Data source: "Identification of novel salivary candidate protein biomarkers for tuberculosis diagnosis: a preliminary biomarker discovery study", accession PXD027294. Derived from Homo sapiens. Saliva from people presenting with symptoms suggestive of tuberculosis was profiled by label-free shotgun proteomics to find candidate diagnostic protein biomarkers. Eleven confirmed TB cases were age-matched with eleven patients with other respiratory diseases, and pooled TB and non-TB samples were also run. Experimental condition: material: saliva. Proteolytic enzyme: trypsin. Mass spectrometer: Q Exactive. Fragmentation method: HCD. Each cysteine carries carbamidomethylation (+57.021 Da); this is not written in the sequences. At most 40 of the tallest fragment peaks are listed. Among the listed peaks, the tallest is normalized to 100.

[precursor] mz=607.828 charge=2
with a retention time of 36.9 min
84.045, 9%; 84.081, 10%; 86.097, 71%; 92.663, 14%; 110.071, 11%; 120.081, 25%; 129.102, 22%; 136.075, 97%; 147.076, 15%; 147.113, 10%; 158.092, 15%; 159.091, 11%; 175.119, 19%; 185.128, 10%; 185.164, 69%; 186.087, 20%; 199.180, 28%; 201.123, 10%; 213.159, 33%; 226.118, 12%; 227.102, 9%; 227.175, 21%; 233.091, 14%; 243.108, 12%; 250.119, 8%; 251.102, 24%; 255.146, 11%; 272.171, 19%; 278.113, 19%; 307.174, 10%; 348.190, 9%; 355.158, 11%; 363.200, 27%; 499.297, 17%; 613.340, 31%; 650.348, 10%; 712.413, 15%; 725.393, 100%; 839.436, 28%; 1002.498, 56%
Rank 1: LVYNPEQVPR
ID confidence: secure
Molecular formula: C55H87N15O16
Share of listed intensity explained: 64%
Backbone bonds with an ion: 6 of 9
Protein's organism: Homo sapiens
Neutral mass: 1213.641 Da
Stretches of unproven order: L1-V2, P5-E6, Q7-V8
Fragment assignments:
y6: 725.393
immonium Y: 136.075
immonium L/I: 86.097
a2: 185.164
y8: 1002.498
b2: 213.159
y7: 839.436
y6²⁺: 363.200
y1: 175.119
y2: 272.171
internal YN: 278.113
y4: 499.297
y1-NH3: 158.092
y2-NH3: 255.146
internal PEQ: 355.158
internal PE: 227.102
immonium E-H2O: 84.045
internal YN-CO: 250.119